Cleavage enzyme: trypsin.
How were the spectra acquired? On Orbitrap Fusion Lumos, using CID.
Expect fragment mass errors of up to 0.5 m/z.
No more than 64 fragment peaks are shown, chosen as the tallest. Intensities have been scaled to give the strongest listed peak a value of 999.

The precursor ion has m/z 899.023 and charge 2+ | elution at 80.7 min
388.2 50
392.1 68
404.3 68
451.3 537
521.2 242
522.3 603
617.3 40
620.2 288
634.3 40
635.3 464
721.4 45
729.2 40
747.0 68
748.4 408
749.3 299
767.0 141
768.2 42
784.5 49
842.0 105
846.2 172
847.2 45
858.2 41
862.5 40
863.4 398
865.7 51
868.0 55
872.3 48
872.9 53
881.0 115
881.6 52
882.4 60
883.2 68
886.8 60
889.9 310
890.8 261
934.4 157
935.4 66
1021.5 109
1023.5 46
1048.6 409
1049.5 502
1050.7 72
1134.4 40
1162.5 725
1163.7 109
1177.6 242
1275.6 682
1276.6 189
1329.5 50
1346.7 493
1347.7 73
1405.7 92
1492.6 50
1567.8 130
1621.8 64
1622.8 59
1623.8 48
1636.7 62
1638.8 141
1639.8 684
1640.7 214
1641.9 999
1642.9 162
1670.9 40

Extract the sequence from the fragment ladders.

Precursor record: m/z 899.023 | charge 2+ | neutral mass 1796.031 Da.

y series | from C-terminus | start H2O + H+ (19.018):
y1 451.3: +432.3 = K(+304.21)
y2 522.3: +71.0 = A
y3 635.3: +113.0 = L/I
y4 748.4: +113.1 = L/I
y5 934.4: +186.0 = W
y6 1048.6: +114.2 = N
y7 1177.6: +129.0 = E
y8 1276.6: +99.0 = V
y9 1405.7: +129.1 = E
Whole peptide (MH+) minus the last y ion: 391.3 = S with the terminal +304.21

The b ions, taken from the N-terminus, build up from a proton (1.007):
b1 392.1: +391.1 = S with the terminal +304.21
b2 521.2: +129.1 = E
b3 620.2: +99.0 = V
b4 749.3: +129.1 = E
b5 863.4: +114.1 = N
b6 1049.5: +186.1 = W
b7 1162.5: +113.0 = L/I
b8 1275.6: +113.1 = L/I
b9 1346.7: +71.1 = A
(MH+ - H2O) less the final b ion: 432.3 = K(+304.21)

Peptide match (tmtpro)-SEVENWLLAK(tmtpro); calc. mass 1796.033 Da. The steps do not tell L from I, so the letters chosen there are not shown by the ladders.

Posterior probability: 99%
Ions assigned: 392.1 [b1+], 451.3 [y1+], 521.2 [b2+], 522.3 [y2+], 617.3 [y3-H2O+], 620.2 [b3+], 635.3 [y3+], 721.4 [a4+], 748.4 [y4+], 749.3 [b4+], 846.2 [b5-NH3+], 847.2 [b5-NH3+ isotope], 863.4 [b5+], 889.9 [precursor-H2O++], 934.4 [y5+], 935.4 [y5+ isotope], 1021.5 [a6+], 1048.6 [y6+], 1049.5 [b6+], 1134.4 [a7+], 1162.5 [b7+], 1163.7 [b7+ isotope], 1177.6 [y7+], 1275.6 [b8+], 1276.6 [y8+], 1329.5 [b9-NH3+], 1346.7 [b9+], 1347.7 [b9+ isotope], 1405.7 [y9+]